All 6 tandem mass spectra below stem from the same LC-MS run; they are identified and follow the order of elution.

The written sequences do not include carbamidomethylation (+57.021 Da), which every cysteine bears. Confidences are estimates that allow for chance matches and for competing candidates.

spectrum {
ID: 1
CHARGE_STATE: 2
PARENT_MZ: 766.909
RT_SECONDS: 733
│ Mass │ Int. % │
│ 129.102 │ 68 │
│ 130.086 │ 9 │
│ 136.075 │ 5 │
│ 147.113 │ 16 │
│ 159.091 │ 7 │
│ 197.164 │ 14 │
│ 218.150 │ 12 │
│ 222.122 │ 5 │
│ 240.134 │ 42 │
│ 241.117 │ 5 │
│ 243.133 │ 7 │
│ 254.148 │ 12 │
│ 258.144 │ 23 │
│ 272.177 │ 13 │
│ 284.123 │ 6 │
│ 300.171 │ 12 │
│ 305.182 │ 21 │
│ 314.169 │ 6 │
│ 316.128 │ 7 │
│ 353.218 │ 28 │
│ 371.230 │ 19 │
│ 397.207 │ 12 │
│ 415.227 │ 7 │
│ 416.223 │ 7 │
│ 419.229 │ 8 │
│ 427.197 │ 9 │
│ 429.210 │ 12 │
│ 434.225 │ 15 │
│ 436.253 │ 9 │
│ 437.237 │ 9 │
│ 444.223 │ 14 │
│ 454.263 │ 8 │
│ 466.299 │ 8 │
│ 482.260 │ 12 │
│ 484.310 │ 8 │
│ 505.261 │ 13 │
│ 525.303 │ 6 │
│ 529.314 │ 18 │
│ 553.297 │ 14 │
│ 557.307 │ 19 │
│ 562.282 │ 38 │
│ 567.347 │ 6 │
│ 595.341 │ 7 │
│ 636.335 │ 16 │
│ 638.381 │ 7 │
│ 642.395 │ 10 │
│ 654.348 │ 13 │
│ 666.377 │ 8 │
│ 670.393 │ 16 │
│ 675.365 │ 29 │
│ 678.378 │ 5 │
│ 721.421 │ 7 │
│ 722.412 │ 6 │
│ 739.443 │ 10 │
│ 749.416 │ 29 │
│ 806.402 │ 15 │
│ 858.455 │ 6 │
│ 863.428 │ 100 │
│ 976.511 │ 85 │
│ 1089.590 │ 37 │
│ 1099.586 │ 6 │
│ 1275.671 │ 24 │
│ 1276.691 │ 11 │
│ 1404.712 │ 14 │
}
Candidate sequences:
* KEWLLGMLGAESAK, almost certain
Modified residues: none; Formula: C69H113N17O20S; Matched intensity: 69%; Cleavages seen: 13 of 13
Identified fragments: 863.428 is y9, 976.511 is y10, 129.102 is y1-H2O, 240.134 is b2-H2O, 562.282 is y6, 1089.590 is y11, 675.365 is y7, 1275.671 is y12, 258.144 is b2, 305.182 is y3, 557.307 is b4, 529.314 is a4, 670.393 is b5, 147.113 is y1, 806.402 is y8, 434.225 is y4, 444.223 is b3, 1404.712 is y13, 505.261 is y5, 272.177 is int. WL-CO, 300.171 is int. WL, 429.210 is int. EWL, 218.150 is y2, 642.395 is a5, 427.197 is b3-NH3, 130.086 is y1-NH3, 316.128 is int. EW, 416.223 is a3, 159.091 is Imm-W, 858.455 is b7, 1099.586 is b10, 241.117 is b2-NH3

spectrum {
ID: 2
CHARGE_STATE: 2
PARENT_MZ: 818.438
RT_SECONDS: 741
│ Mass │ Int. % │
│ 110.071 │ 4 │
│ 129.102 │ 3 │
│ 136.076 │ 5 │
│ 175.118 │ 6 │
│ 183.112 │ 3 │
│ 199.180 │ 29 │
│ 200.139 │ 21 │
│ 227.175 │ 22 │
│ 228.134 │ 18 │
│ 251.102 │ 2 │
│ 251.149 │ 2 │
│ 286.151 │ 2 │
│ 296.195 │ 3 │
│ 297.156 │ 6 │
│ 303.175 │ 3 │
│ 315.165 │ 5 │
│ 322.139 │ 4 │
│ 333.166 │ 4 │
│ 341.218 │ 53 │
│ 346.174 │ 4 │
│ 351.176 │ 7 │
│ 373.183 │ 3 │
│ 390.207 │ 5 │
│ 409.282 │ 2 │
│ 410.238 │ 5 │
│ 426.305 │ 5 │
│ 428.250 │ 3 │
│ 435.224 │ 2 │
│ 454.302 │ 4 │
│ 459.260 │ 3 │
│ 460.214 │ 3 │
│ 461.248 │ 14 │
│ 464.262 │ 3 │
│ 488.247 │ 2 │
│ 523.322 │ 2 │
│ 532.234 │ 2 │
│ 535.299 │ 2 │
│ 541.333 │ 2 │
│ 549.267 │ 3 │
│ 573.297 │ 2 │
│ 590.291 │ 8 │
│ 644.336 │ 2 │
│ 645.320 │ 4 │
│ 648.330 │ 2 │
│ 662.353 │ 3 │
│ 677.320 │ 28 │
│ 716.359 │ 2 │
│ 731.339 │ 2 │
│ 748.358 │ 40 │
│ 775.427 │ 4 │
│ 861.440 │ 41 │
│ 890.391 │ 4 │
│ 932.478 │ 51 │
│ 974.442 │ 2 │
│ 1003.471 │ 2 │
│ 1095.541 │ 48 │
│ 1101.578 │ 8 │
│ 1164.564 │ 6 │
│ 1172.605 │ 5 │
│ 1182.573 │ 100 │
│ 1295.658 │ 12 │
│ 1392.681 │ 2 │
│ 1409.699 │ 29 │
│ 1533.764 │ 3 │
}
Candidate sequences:
* IINISYALASEASQR, almost certain
Modified residues: none; Formula: C71H118N20O24; Matched intensity: 86%; Cleavages seen: 13 of 14
Identified fragments: 1182.573 is y11, 341.218 is b3, 932.478 is y9, 1095.541 is y10, 861.440 is y8, 748.358 is y7, 199.180 is a2, 1409.699 is y13, 677.320 is y6, 227.175 is b2, 200.139 is int. IN-CO, 228.134 is int. IN, 461.248 is y4, 1295.658 is y12, 590.291 is y5, 175.118 is y1, 1164.564 is y11-H2O, 297.156 is int. NIS-H2O, 315.165 is int. NIS, 426.305 is a4, 390.207 is y3, 136.076 is Imm-Y, 775.427 is b7, 322.139 is int. SYA, 454.302 is b4, 303.175 is y2, 428.250 is int. INIS, 373.183 is y3-NH3, 251.102 is int. SY, 435.224 is int. ISYA, 286.151 is y2-NH3, 1392.681 is y13-NH3, 523.322 is b5-H2O, 541.333 is b5, 648.330 is y12^2+

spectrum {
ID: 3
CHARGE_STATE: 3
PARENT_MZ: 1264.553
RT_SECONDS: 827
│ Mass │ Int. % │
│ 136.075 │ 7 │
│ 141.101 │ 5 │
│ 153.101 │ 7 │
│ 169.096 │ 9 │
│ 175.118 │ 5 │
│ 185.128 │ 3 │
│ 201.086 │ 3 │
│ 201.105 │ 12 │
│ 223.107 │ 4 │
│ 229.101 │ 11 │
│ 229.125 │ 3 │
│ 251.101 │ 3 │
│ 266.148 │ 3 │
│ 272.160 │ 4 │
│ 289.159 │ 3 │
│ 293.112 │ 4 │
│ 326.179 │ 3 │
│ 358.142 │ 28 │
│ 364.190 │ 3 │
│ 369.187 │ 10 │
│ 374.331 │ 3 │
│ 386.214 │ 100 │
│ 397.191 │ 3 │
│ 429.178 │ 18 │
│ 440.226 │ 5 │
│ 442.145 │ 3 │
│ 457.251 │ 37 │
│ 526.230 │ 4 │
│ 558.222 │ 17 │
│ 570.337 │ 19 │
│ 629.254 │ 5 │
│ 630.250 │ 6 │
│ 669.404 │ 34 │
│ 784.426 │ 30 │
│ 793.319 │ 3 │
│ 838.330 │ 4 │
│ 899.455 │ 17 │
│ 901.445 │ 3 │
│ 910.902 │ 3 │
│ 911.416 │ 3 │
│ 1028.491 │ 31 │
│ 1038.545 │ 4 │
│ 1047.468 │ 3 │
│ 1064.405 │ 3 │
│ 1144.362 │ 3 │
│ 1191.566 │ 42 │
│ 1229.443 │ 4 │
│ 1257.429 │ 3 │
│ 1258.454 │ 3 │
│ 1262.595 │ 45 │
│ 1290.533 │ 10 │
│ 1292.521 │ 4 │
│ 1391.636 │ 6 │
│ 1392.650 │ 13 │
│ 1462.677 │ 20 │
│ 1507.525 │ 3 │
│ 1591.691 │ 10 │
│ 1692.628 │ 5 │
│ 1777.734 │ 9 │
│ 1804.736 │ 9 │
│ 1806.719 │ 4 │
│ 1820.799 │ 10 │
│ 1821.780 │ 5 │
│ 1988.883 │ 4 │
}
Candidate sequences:
* LASYLSGCHGEDGGDDGLPAPMEAEAYEDDVLAPGGR, highly likely
Modified residues: only the fixed ones; Formula: C159H239N43O61S2; Matched intensity: 82%; Cleavages seen: 17 of 36
Identified fragments: 386.214 is y4, 1262.595 is y12, 1191.566 is y11, 457.251 is y5, 669.404 is y7, 1028.491 is y10, 784.426 is y8, 358.142 is int. PME, 1462.677 is y14, 570.337 is y6, 429.178 is int. APME, 558.222 is int. PMEAE, 899.455 is y9, 201.105 is int. PM-CO, 229.101 is int. PM, 1290.533 is b12, 369.187 is y4-NH3, 169.096 is int. PA, 1804.736 is b18, 136.075 is Imm-Y, 1391.636 is y13, 141.101 is int. PA-CO, 629.254 is int. PMEAEA, 440.226 is y5-NH3, 175.118 is y1, 526.230 is int. PAPME, 223.107 is int. SY-CO, 272.160 is b3, 293.112 is int. YE, 266.148 is int. PAP, 289.159 is y3, 201.086 is int. EA, 185.128 is b2, 442.145 is int. SGCH, 251.101 is int. SY, 397.191 is int. PAPM

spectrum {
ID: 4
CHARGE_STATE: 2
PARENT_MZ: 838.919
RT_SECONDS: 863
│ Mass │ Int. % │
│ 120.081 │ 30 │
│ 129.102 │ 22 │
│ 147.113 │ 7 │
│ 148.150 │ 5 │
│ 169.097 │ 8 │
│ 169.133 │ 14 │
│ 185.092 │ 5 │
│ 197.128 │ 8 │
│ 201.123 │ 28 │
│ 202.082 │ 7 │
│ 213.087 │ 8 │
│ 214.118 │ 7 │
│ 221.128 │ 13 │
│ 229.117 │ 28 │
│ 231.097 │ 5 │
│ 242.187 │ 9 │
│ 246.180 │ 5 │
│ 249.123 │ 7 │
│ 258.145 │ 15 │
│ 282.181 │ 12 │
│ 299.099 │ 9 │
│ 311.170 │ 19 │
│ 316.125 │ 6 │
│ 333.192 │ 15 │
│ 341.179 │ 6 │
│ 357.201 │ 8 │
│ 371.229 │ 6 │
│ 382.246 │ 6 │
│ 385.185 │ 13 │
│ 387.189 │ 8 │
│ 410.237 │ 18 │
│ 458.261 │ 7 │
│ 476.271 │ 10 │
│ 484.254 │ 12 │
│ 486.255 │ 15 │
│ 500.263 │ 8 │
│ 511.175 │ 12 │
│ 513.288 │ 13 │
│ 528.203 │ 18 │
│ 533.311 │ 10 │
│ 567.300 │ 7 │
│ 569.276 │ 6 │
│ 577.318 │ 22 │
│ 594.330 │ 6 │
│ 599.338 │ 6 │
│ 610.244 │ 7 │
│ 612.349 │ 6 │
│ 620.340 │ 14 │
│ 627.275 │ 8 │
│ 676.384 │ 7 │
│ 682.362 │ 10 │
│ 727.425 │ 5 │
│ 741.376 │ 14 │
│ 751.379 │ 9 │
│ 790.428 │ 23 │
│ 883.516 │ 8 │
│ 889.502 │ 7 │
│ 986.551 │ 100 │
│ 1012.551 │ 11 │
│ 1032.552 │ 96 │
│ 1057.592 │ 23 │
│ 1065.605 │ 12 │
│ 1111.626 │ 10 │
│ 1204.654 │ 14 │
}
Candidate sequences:
* ETSNNVPAIMSSLWK, almost certain
Modified residues: none; Formula: C73H117N19O24S; Matched intensity: 28%; Cleavages seen: 7 of 14
Identified fragments: 1032.552 is y9, 129.102 is y1-H2O, 311.170 is int. NVP, 528.203 is b5-H2O, 333.192 is y2, 620.340 is y5, 282.181 is int. PAI, 533.311 is y4, 751.379 is y6, 627.275 is b6-H2O, 213.087 is b2-H2O, 147.113 is y1, 316.125 is int. SNN, 231.097 is b2

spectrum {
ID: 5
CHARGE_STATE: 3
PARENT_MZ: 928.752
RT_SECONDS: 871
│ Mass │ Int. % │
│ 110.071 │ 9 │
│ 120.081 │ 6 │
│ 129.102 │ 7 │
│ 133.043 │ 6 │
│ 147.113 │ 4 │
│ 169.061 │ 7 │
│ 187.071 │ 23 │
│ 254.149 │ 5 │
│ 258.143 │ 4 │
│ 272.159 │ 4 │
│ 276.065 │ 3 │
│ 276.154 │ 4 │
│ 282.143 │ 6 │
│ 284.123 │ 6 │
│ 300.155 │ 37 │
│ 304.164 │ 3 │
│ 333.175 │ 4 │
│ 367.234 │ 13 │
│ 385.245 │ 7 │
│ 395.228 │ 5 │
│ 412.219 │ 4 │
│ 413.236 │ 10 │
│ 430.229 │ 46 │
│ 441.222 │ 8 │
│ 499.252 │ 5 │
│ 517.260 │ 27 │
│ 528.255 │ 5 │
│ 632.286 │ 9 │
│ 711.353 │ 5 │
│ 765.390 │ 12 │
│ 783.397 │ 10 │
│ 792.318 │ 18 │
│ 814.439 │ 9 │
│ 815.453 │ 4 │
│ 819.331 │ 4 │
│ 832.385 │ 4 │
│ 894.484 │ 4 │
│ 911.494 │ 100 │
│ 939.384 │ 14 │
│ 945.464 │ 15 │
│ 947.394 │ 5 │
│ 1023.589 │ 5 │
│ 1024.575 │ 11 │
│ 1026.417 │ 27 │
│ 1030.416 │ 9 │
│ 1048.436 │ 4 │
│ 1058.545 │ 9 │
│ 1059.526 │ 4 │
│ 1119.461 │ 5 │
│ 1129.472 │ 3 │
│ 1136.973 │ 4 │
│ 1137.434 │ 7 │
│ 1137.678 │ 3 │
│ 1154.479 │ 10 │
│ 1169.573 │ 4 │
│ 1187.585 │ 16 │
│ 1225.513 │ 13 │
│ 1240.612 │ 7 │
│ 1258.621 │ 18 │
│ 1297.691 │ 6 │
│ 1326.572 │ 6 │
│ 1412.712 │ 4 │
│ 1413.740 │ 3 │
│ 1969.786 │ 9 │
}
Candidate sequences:
* EGLIVGFVHSMCQTAQSFCDSPGEK, almost certain
Modified residues: only the fixed ones; Formula: C118H182N32O40S3; Matched intensity: 53%; Cleavages seen: 17 of 24
Identified fragments: 430.229 is y4, 300.155 is b3, 1026.417 is y9, 517.260 is y5, 187.071 is b2, 792.318 is y7, 939.384 is y8, 1225.513 is y11, 413.236 is b4, 1154.479 is y10, 1969.786 is y17, 632.286 is y6, 110.071 is Imm-H, 441.222 is int. GFVH, 169.061 is b2-H2O, 385.245 is a4, 129.102 is y1-H2O, 282.143 is b3-H2O, 284.123 is int. PGE, 133.043 is Imm-C(cam), 120.081 is Imm-F, 1326.572 is y12, 395.228 is b4-H2O, 499.252 is y5-H2O, 412.219 is y4-H2O, 333.175 is y3, 272.159 is a3, 258.143 is y2-H2O, 1136.973 is y20^2+, 147.113 is y1, 276.154 is y2, 304.164 is int. VGF, 276.065 is int. CD

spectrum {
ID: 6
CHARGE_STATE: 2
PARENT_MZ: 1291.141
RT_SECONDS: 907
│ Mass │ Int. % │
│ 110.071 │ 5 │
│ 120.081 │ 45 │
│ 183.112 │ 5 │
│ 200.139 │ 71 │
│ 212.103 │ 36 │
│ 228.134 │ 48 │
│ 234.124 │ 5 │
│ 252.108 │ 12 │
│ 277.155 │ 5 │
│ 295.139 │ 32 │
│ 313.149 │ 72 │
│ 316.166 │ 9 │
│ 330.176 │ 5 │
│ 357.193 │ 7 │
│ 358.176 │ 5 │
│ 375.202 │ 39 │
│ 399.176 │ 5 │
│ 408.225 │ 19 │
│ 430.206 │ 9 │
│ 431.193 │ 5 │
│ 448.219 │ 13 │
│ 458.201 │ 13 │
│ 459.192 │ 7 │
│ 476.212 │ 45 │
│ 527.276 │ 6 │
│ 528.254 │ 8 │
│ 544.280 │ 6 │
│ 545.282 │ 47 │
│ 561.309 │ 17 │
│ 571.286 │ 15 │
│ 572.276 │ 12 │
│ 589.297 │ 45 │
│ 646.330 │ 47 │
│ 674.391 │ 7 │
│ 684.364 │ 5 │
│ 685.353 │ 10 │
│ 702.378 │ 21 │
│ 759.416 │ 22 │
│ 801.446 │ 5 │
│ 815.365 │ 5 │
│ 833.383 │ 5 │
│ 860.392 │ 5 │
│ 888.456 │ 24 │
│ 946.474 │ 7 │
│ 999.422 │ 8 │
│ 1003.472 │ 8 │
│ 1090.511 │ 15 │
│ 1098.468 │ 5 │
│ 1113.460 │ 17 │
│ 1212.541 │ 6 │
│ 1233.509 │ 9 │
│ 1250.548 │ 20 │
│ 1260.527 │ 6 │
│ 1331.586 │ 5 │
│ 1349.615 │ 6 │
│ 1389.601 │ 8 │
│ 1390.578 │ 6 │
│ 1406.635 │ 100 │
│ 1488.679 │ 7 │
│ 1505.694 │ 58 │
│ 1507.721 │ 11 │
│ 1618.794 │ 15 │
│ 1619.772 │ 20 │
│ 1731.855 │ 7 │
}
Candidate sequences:
* NLFPNTYLIVGVCSDELTHNFK, almost certain
Modified residues: only the fixed ones; Formula: C117H177N29O35S; Matched intensity: 79%; Cleavages seen: 15 of 21
Identified fragments: 1406.635 is y12, 313.149 is int. PNT, 200.139 is a2, 1505.694 is y13, 228.134 is b2, 545.282 is y4, 646.330 is y5, 476.212 is int. PNTY, 120.081 is Imm-F, 589.297 is int. PNTYL, 375.202 is b3, 212.103 is int. PN, 295.139 is int. PNT-H2O, 888.456 is y7, 759.416 is y6, 702.378 is int. PNTYLI, 1250.548 is y10, 408.225 is y3, 1090.511 is y9, 1618.794 is y14, 252.108 is int. HN, 1233.509 is y10-NH3, 1389.601 is y12-NH3, 1003.472 is y8, 528.254 is y4-NH3, 1488.679 is y13-NH3, 357.193 is b3-H2O, 1731.855 is y15, 946.474 is b8-NH3, 1349.615 is y11, 833.383 is b7-NH3, 110.071 is Imm-H, 399.176 is int. HNF, 358.176 is b3-NH3, 277.155 is y2-NH3, 1331.586 is y11-H2O

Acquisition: Sample conditions: material: cells. Peptides were generated by digestion with trypsin. For these measurements the instrument was Orbitrap Fusion Lumos.